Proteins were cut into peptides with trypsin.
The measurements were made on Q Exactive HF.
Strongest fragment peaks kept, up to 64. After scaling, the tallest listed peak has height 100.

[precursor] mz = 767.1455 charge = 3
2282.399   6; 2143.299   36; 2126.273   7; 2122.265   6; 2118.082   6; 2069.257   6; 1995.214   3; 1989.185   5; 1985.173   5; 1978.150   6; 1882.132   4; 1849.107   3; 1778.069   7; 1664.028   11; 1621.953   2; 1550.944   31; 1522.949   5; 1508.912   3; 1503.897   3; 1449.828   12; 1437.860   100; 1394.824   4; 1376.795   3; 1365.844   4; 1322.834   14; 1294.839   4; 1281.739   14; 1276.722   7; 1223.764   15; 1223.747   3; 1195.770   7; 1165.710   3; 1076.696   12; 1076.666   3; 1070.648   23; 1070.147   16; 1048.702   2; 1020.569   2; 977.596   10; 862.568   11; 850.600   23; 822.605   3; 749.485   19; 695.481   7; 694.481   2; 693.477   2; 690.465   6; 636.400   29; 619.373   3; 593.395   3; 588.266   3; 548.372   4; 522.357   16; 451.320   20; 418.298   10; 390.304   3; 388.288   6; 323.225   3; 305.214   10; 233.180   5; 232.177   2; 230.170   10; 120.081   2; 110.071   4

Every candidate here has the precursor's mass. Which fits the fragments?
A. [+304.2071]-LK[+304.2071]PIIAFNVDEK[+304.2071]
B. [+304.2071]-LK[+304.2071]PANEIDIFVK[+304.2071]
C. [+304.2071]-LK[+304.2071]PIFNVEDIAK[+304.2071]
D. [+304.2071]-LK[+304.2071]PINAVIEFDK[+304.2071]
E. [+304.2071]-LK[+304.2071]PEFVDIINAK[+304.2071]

E, i.e. [+304.2071]-LK[+304.2071]PEFVDIINAK[+304.2071].

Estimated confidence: near certain, 99%
Labelled peaks: 120.081 [imm F], 305.214 [tag ion], 390.304 [a1], 418.298 [b1], 451.320 [y1], 522.357 [y2], 588.266 [internal PEFVD], 619.373 [y3-NH3], 636.400 [y3], 749.485 [y4], 822.605 [a2], 850.600 [b2], 862.568 [y5], 977.596 [y6], 1048.702 [a4], 1076.666 [y7], 1076.696 [b4], 1195.770 [a5], 1223.764 [b5], 1294.839 [a6], 1322.834 [b6], 1437.860 [b7], 1449.828 [y10], 1522.949 [a8], 1550.944 [b8], 1664.028 [b9], 1778.069 [b10], 1849.107 [b11], 1882.132 [y11]